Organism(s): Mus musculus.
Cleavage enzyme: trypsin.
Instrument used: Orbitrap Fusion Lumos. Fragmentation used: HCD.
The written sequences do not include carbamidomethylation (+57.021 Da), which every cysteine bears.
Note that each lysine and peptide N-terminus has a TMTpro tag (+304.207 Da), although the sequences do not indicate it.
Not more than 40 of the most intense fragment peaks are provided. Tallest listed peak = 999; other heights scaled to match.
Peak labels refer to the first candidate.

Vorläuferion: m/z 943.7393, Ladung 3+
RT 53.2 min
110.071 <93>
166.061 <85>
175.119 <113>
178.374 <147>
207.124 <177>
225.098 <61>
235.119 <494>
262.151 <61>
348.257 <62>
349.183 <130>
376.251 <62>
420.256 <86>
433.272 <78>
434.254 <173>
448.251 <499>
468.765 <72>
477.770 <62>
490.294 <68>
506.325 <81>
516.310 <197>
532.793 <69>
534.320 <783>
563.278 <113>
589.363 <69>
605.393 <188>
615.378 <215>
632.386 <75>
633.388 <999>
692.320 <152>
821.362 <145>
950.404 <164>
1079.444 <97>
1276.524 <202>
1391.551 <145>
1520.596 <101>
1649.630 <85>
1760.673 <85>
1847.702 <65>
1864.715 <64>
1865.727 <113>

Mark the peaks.
175.12 -> y1, 262.15 -> y2, 349.18 -> y3, 448.25 -> y4, 563.28 -> y5, 692.32 -> y6, 821.36 -> y7, 950.40 -> y8, 1079.44 -> y9, 376.25 -> b1, 433.27 -> b2, 534.32 -> b3, 633.39 -> b4, 434.25 -> b6^2+, 477.77 -> b7^2+, 1276.52 -> y11-H3PO4, 1391.55 -> y12-H3PO4, 1520.60 -> y13-H3PO4, 1649.63 -> y14-H3PO4, 1864.72 -> y16-H3PO4, 516.31 -> b3-H2O, 615.38 -> b4-H2O, 468.77 -> b7-H2O^2+, 532.79 -> b8-H2O^2+, 348.26 -> a1, 506.33 -> a3, 605.39 -> a4, 207.12 -> internal PH-CO, 225.10 -> internal HS, 235.12 -> internal PH, 110.07 -> imm(H), 1865.73 -> y16-H3PO4 isotope

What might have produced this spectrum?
{"AGTVPHSQEEDS(ph)QEEEEDVSSR": "firm, 98%"}

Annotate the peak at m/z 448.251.
Peak at m/z 448.251, assigned y4: the last 4 residues (VSSR), charge 1+.

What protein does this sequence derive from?
Transmembrane protein 51 (Tmem51, Q99LG1), residues 103 to 124.

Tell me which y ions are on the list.
y1, y2, y3, y4, y5, y6, y7, y8 and y9.

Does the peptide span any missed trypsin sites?
The peptide contains none.